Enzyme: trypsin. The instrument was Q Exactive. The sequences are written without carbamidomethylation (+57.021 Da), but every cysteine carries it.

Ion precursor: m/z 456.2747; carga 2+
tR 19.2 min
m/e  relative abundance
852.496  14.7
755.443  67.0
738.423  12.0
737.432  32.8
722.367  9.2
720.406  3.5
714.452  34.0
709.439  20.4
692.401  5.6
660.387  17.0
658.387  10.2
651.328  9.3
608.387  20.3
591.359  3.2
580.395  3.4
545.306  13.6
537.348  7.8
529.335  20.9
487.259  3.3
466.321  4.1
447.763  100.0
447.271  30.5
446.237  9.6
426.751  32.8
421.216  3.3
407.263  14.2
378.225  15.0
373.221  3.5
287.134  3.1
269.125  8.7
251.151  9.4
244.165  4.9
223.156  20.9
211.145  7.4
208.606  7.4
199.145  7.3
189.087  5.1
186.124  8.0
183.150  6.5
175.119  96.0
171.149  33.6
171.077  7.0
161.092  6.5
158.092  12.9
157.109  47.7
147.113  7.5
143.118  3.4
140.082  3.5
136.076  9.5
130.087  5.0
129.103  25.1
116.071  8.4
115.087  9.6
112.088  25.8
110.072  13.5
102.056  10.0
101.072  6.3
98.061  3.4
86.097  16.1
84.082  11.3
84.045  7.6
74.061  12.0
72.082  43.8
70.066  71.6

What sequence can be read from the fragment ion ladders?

The 2+ precursor at m/z 456.2747 corresponds to a neutral mass of 910.535 Da.

Here is the y series, read from the C-terminus and starting from water plus a proton (19.018):
y1 175.119: +156.101 = R
y ion 446.237: +271.118 = a gap consistent with D + R
y ion 545.306: +99.069 = V
y ion 658.387: +113.081 = L/I
y ion 755.443: +97.056 = P
Last y ion to whole peptide (MH+): 156.10 = R

The b series is read from the N-terminus and starts from a proton (1.007):
b ion 537.348: +536.341 = an unassigned stretch
b ion 608.387: +71.039 = A
b ion 737.432: +129.045 = E
The whole peptide (MH+ - H2O) lies 156.10 above the last b ion, matching R

Joining the ladders at b 537.348 and y 446.237: 71.04 = A

Record: peptide RPLVAAER, matched; mass 910.535 Da, calculated. These steps cannot tell L from I.

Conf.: 99%
Assignments:
* 70.066 = imm. P
* 72.082 = imm. V
* 84.045 = imm. E-H2O
* 86.097 = imm. L/I
* 102.056 = imm. E
* 112.088 = imm. R-NH3
* 157.109 = y1-H2O
* 158.092 = y1-NH3
* 175.119 = y1
* 183.150 = int(PL-CO)
* 211.145 = int(PL)
* 287.134 = y2-NH3
* 378.225 = y7(2+)
* 446.237 = y4
* 447.271 = precursor-H2O(2+)
* 447.763 = precursor-NH3(2+)
* 537.348 = b5
* 545.306 = y5
* 580.395 = a6
* 591.359 = b6-NH3
* 608.387 = b6
* 658.387 = y6
* 709.439 = a7
* 720.406 = b7-NH3
* 737.432 = b7
* 738.423 = y7-NH3
* 755.443 = y7